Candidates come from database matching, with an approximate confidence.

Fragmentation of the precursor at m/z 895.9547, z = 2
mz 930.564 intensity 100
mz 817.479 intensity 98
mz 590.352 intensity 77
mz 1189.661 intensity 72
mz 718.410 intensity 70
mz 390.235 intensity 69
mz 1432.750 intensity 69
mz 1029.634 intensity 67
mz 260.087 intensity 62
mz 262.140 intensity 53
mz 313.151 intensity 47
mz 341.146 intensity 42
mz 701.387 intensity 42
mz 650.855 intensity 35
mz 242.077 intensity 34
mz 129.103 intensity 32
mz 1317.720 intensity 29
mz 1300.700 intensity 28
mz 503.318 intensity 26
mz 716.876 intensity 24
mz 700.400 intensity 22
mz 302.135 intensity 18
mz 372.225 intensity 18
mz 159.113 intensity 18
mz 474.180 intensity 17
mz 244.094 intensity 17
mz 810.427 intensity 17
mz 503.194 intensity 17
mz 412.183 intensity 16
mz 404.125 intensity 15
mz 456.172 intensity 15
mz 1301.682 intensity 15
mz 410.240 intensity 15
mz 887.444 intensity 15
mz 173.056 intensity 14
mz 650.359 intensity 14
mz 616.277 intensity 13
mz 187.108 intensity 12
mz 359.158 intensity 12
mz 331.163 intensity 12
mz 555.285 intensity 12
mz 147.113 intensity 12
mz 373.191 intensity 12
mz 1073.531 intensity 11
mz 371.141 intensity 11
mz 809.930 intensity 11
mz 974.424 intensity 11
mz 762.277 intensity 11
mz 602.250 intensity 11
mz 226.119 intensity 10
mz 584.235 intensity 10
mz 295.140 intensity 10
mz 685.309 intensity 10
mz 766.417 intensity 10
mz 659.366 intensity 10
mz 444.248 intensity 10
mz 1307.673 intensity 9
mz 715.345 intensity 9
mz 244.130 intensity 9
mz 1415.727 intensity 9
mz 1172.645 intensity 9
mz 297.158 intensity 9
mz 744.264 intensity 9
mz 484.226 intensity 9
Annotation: y1-18 = 129.103, y1 = 147.113, int. SV-28 = 159.113, b2 = 173.056, int. SV = 187.108, b3-18 = 242.077, int. DQ = 244.094, y2-18 = 244.130, b3 = 260.087, y2 = 262.140, int. DSV = 302.135, a4 = 331.163, b4-18 = 341.146, b4 = 359.158, y3-18 = 372.225, int. C(cam)VL = 373.191, y3 = 390.235, int. DQC(cam) = 404.125, int. SIKD = 444.248, b5-18 = 456.172, b5 = 474.180, int. VDQC(cam) = 503.194, y4 = 503.318, b6-18 = 584.235, y5 = 590.352, b6 = 602.250, y11-18^2 = 650.359, y11-17^2 = 650.855, y11^2 = 659.366, y6-18 = 700.400, y6-17 = 701.387, y12^2 = 716.876, y6 = 718.410, b7-18 = 744.264, b7 = 762.277, y13^2 = 766.417, y14^2 = 809.930, y14^2 isotope = 810.427, y7 = 817.479, p-17^2 = 887.444, y8 = 930.564, b9 = 974.424, y9 = 1029.634, y10-17 = 1172.645, y10 = 1189.661, y11-17 = 1300.700, y11 = 1317.720, y12-17 = 1415.727, y12 = 1432.750
Hits:
1. GDSVDQC(cam)VLVQSIKDK, probability 0.99
Mods: carbamidomethylation on C7
Chemical formula: C74H127N21O28S
Calculated mass: 1789.8880 Da
Error: +3.8 ppm
Intensity explained: 87%
Cleavages seen: 14 of 15
Order not shown by the fragments: G1-D2

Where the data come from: Sample organism: Sus scrofa domesticus. The sample: material: decellularized heart extracellular matrix hydrogel. enzyme=trypsin. How were the spectra acquired? On Q Exactive HF, using HCD.